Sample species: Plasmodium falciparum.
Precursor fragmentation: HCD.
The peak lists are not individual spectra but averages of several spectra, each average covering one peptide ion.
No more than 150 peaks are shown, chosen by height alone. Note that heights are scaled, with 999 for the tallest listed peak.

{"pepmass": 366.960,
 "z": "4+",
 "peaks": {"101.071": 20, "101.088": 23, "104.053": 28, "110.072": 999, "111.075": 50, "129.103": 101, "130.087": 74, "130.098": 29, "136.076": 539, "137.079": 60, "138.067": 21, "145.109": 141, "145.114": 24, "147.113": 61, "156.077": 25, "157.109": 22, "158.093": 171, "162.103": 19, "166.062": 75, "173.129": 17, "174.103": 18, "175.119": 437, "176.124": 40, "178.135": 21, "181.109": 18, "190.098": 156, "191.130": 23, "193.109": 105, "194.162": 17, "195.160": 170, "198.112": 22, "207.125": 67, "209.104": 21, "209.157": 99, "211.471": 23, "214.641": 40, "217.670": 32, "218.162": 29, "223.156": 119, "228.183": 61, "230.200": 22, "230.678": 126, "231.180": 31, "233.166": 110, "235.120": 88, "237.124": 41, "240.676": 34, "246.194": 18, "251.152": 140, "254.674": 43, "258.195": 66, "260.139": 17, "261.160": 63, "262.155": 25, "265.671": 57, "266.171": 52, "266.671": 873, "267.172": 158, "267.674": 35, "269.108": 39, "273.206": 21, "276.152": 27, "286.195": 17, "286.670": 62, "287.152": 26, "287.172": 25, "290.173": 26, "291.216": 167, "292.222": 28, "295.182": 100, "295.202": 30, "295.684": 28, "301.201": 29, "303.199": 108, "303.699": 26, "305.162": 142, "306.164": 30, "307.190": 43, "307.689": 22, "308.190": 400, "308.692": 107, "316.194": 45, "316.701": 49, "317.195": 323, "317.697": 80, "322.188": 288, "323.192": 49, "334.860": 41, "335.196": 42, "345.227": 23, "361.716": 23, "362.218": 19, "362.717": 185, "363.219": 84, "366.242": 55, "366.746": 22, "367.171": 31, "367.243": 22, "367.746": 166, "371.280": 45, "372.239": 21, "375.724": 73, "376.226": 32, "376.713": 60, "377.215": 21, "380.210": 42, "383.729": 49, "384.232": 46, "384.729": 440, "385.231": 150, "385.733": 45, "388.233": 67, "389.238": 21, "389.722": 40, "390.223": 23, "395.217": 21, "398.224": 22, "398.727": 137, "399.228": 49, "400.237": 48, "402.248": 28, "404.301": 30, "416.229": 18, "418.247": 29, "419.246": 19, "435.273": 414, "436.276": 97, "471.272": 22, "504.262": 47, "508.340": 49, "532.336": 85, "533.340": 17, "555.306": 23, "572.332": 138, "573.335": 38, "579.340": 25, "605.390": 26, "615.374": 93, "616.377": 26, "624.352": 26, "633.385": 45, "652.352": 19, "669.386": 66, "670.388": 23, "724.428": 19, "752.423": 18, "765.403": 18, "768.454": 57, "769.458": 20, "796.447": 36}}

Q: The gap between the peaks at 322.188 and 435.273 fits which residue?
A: Gap: 113.085 | Match: leucine or isoleucine (L/I) | Residue mass: 113.084

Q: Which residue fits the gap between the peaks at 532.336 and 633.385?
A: With a residue mass of 101.048, threonine (T) matches the gap of 101.049.

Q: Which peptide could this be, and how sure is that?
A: [iTRAQ4plex]-K[iTRAQ4plex]DTYPHLFR (99%)

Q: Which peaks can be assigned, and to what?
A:
m/z 175.119: y1 +R
m/z 322.188: y2 +F
m/z 435.273: y3 +L
m/z 572.332: y4 +H
m/z 286.670: y4^2+
m/z 669.386: y5 +P
m/z 335.196: y5^2+
m/z 209.157: b1^2+ +[iTRAQ4plex]-K[iTRAQ4plex]
m/z 532.336: b2 +D
m/z 266.671: b2^2+
m/z 633.385: b3 +T
m/z 317.195: b3^2+
m/z 796.447: b4 +Y
m/z 398.727: b4^2+
m/z 157.109: y1-H2O
m/z 158.093: y1-NH3
m/z 305.162: y2-NH3
m/z 418.247: y3-NH3
m/z 555.306: y4-NH3
m/z 652.352: y5-NH3
m/z 615.374: b3-H2O
m/z 308.190: b3-H2O^2+
m/z 389.722: b4-H2O^2+
m/z 605.390: a3
m/z 768.454: a4
m/z 207.125: int PH-CO
m/z 223.156: int HL-CO
m/z 233.166: int LF-CO
m/z 235.120: int PH
m/z 251.152: int HL
m/z 261.160: int LF
m/z 398.224: int HLF
m/z 110.072: immonium H
m/z 136.076: immonium Y
m/z 145.109: cleaved tag
m/z 111.075: immonium H isotope
m/z 137.079: immonium Y isotope
m/z 176.124: y1 isotope
m/z 267.172: b2^2+ isotope
m/z 267.674: b2^2+ 2nd isotope
m/z 287.172: y4^2+ isotope
m/z 306.164: y2-NH3 isotope
m/z 308.692: b3-H2O^2+ isotope
m/z 317.697: b3^2+ isotope
m/z 323.192: y2 isotope
m/z 390.223: b4-H2O^2+ isotope
m/z 399.228: b4^2+ isotope
m/z 436.276: y3 isotope
m/z 533.340: b2 isotope
m/z 573.335: y4 isotope
m/z 616.377: b3-H2O isotope
m/z 670.388: y5 isotope
m/z 769.458: a4 isotope

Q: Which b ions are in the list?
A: b1, b2, b3 and b4.

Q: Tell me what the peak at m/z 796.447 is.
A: Peak m/z 796.447 -> b4: the first 4 residues (KDTY), charge 1+.